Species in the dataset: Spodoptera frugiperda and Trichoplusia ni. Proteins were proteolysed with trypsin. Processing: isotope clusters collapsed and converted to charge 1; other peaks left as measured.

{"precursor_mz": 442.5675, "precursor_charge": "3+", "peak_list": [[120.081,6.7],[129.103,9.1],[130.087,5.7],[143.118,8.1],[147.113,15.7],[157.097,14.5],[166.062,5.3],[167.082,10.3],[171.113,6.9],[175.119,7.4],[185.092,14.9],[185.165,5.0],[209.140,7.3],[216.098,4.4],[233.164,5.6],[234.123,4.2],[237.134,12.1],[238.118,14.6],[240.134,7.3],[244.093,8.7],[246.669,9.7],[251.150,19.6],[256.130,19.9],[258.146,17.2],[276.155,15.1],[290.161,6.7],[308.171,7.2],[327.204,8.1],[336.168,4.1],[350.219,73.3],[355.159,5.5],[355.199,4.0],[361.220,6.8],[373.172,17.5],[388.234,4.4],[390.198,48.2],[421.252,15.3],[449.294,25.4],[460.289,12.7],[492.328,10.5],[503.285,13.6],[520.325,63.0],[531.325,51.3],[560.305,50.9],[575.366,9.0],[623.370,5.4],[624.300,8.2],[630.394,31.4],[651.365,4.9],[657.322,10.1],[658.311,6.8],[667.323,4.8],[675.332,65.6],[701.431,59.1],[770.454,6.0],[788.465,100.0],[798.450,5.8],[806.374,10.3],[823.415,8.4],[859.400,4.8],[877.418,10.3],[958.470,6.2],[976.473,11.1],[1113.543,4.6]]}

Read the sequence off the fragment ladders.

The precursor sits at m/z 442.5675 with charge 3+, so the neutral mass is 1324.681 Da.

y ions, from the C-terminus, starting at water plus a proton (19.018):
y1 147.113: +128.095 = K
y2 276.155: +129.042 = E
y3 390.198: +114.043 = N
y4 503.285: +113.087 = L/I
y5 560.305: +57.020 = G
y6 675.332: +115.027 = D
y7 806.374: +131.042 = M
y8 877.418: +71.044 = A
y9 976.473: +99.055 = V
y10 1113.543: +137.070 = H
From the final y ion to the full peptide (MH+): 212.14 = possibly L/I + V (order not shown)

Reading from the N-terminal end, the b series starts at a proton (1.007):
b? 350.219: +349.212 = an unread stretch
b? 520.325: +170.106 = possibly A + V, or G + L/I (order not shown)
b? 651.365: +131.040 = M
b? 823.415: +172.050 = possibly D + G (order not shown)

Partial sequence: <212.14>HVAMDGLNEK. I and L are not distinguished.

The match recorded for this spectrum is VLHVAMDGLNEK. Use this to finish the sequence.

VL weighs 212.152, for the gap of 212.14.
Whole peptide: calculated 1324.681 Da, measured 1324.681.

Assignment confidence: 0.99
Fragment annotation: 147.113: y1 | 276.155: y2 | 390.198: y3 | 503.285: y4 | 560.305: y5 | 675.332: y6 | 806.374: y7 | 877.418: y8 | 976.473: y9 | 1113.543: y10 | 350.219: b3 | 520.325: b5 | 651.365: b6 | 823.415: b8 | 129.103: y1-H2O | 130.087: y1-NH3 | 258.146: y2-H2O | 373.172: y3-NH3 | 657.322: y6-H2O | 658.311: y6-NH3 | 859.400: y8-H2O | 958.470: y9-H2O | 185.165: a2 | 492.328: a5 | 623.370: a6 | 143.118: internal VA-CO | 171.113: internal VA | 209.140: internal HV-CO | 216.098: internal NE-CO | 237.134: internal HV | 244.093: internal NE | 251.150: internal LH | 308.171: internal HVA